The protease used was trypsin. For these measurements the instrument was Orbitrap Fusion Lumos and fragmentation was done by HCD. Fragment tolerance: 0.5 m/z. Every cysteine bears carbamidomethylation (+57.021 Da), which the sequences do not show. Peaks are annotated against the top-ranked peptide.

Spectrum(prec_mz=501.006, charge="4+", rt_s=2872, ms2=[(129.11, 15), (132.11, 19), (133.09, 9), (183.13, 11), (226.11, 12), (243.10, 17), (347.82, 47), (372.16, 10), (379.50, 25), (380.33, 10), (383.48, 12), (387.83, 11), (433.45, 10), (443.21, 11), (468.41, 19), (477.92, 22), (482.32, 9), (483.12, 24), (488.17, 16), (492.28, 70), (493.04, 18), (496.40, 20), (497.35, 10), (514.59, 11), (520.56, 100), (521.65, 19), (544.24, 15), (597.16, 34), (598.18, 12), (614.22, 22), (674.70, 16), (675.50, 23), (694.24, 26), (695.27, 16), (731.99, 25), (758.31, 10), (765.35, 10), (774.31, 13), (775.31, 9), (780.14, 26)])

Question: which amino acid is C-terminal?
The residue is lysine (K).

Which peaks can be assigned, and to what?
520.56 -> y15+++, 347.82 -> y6++, 597.16 -> y5+, 694.24 -> y6+, 780.14 -> y15++, 483.12 -> y4-NH3+, 243.10 -> b2+, 674.70 -> y13++, 129.11 -> y1-H2O+, 598.18 -> y5+ iso1, 443.21 -> b4+, 372.16 -> b3+, 765.35 -> y7+

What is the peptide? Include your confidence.
NQEAPLGTKAPEAPPHSEK
Confidence: 0.99

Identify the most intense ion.
The ion y15+++ gives the peak at m/z 520.56; it corresponds to the last 15 residues (PLGTKAPEAPPHSEK), charge 3+.

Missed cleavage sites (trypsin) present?
n = 1; after K9.